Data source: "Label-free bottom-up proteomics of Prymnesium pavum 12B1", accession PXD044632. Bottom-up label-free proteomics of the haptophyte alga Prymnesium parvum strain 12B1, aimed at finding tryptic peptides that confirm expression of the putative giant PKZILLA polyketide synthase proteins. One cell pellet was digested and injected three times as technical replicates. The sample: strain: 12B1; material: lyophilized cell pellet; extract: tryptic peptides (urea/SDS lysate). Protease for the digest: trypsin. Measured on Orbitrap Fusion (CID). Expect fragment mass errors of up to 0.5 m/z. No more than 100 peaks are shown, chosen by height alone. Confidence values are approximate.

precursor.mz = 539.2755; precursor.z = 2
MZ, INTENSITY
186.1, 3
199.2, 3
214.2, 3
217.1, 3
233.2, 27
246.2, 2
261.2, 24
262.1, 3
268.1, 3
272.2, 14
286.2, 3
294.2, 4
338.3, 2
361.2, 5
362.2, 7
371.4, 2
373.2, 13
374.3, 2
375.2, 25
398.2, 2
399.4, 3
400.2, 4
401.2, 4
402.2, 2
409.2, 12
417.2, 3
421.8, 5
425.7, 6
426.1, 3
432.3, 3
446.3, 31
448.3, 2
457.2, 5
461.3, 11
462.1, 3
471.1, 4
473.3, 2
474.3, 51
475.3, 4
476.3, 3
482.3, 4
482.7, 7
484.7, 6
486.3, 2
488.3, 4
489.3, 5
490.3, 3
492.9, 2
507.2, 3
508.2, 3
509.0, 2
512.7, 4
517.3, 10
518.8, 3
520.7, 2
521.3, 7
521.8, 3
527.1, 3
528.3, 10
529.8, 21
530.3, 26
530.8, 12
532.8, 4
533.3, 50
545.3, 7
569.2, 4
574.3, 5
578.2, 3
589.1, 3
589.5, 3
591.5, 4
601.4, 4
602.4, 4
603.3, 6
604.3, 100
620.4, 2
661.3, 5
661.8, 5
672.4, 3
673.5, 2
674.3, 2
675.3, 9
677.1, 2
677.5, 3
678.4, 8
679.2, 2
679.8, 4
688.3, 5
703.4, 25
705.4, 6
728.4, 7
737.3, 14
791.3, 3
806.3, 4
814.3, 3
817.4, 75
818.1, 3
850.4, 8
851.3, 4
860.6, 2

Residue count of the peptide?
Residue count: 9.

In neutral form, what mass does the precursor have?
Applying (m/z − 1.00728) × 2 yields 1076.536 Da.

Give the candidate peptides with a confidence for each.
LFNVAC(cam)TPR [0.99]

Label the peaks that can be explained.
272.2 y2 +PR
373.2 y3 +T
533.3 y4 +C(cam)
604.3 y5 +A
703.4 y6 +V
817.4 y7 +N
409.2 y7++
261.2 b2 +LF
375.2 b3 +N
474.3 b4 +V
545.3 b5 +A
705.4 b6 +C(cam)
806.3 b7 +T
457.2 b4-NH3
528.3 b5-NH3
688.3 b6-NH3
233.2 a2
446.3 a4
517.3 a5
530.3 precursor-H2O++
374.3 y3 M+1
475.3 b4 M+1

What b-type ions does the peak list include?
b2, b3, b4, b5, b6 and b7.

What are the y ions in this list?
y2, y3, y4, y5, y6 and y7.

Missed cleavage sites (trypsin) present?
Zero missed sites.